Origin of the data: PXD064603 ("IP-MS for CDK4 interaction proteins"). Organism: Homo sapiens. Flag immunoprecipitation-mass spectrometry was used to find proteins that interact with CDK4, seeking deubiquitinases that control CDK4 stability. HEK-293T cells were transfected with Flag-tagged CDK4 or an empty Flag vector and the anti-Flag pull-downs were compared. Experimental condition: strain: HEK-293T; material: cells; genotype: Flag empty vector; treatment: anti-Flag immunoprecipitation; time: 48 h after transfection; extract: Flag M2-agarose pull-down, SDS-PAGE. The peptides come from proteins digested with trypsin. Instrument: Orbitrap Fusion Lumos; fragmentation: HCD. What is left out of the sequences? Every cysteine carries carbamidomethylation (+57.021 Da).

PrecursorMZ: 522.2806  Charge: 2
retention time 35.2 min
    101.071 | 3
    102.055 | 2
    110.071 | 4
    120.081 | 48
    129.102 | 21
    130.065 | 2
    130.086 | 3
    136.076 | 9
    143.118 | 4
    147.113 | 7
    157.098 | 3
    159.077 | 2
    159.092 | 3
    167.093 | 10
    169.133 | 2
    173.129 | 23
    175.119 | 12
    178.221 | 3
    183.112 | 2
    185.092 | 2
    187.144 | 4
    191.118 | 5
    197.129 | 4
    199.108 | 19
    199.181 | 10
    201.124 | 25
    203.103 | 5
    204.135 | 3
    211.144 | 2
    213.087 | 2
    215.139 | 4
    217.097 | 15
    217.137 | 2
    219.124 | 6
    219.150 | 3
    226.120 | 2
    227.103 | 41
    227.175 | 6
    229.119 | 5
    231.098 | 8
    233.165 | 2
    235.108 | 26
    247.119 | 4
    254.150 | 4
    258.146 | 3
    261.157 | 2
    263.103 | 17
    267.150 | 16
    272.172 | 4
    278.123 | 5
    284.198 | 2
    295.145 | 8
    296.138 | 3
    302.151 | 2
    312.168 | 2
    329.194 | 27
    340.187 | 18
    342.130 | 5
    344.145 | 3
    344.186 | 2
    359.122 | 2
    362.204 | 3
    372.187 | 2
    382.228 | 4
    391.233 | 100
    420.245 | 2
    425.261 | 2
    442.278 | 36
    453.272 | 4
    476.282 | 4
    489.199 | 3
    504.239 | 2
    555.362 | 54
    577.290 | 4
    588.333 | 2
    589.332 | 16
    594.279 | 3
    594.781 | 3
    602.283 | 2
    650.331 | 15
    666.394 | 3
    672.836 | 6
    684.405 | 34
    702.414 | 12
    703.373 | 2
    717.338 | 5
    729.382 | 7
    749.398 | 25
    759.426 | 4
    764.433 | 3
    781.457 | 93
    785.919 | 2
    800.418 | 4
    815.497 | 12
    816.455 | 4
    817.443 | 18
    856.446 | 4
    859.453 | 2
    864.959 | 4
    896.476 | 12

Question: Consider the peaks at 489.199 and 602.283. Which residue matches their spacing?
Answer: The interval measures 113.084 and matches leucine or isoleucine (L/I), residue mass 113.084.

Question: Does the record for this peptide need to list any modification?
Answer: No, none.

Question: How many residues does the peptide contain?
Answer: Residues: 9.

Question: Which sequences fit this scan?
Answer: FDPEIIGPR
Assignment confidence: high
Alternative assignments: n/a

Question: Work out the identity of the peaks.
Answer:
ion	m/z
Imm-E	102.06
Imm-F	120.08
y1	175.12
internal DP-CO	185.09
internal PE-CO	199.11
internal II-CO	199.18
internal DP	213.09
internal PE	227.10
internal II	227.18
a2	235.11
b2	263.10
y2	272.17
internal IIG	284.20
y3-NH3	312.17
y3	329.19
internal PEI	340.19
internal DPE	342.13
y7-H2O^2+	382.23
y7^2+	391.23
y4	442.28
internal PEII	453.27
b4	489.20
y5	555.36
b5	602.28
y6-H2O	666.39
y6	684.41
y7-NH3	764.43
y7	781.46

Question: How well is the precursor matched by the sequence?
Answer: Computed m/z 522.2796, giving +1.8 ppm error.

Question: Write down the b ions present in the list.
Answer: b2, b4 and b5.